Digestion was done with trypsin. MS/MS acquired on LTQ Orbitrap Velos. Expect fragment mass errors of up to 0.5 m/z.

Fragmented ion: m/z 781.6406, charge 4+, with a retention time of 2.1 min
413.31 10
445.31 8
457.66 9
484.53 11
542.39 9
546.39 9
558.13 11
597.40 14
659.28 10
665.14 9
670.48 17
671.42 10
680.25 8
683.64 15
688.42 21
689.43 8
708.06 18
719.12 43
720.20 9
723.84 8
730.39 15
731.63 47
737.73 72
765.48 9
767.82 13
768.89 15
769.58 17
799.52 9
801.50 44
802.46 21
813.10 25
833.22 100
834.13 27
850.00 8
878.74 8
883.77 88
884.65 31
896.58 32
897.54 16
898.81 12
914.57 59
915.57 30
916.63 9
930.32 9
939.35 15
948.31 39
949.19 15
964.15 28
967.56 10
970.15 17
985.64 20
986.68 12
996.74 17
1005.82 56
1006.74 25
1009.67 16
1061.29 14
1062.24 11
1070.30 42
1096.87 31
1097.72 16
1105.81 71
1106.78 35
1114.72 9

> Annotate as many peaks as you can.
597.40 is y5; 1009.67 is y9; 683.64 is y12^2+ +NEL; 719.12 is y13^2+ +A; 833.22 is y15^2+ +LD; 883.77 is y16^2+ +T; 948.31 is y17^2+ +E; 1005.82 is y18^2+ +D; 1070.30 is y19^2+ +E; 1105.81 is y20^2+ +A; 737.73 is y20^3+; 688.42 is b6; 801.50 is b7 +L; 914.57 is b8 +I; 985.64 is b9 +A; 1114.72 is b10 +E; 413.31 is b4-H2O; 542.39 is b5-H2O; 670.48 is b6-H2O; 896.58 is b8-H2O; 967.56 is b9-H2O; 689.43 is b6 M+1; 802.46 is b7 M+1; 897.54 is b8-H2O M+1; 915.57 is b8 M+1; 986.68 is b9 M+1

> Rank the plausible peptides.
SETIEQLIAEDETLDANELGEILHAIEK (high)

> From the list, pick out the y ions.
y5, y9, y12, y13, y15, y16, y17, y18, y19 and y20.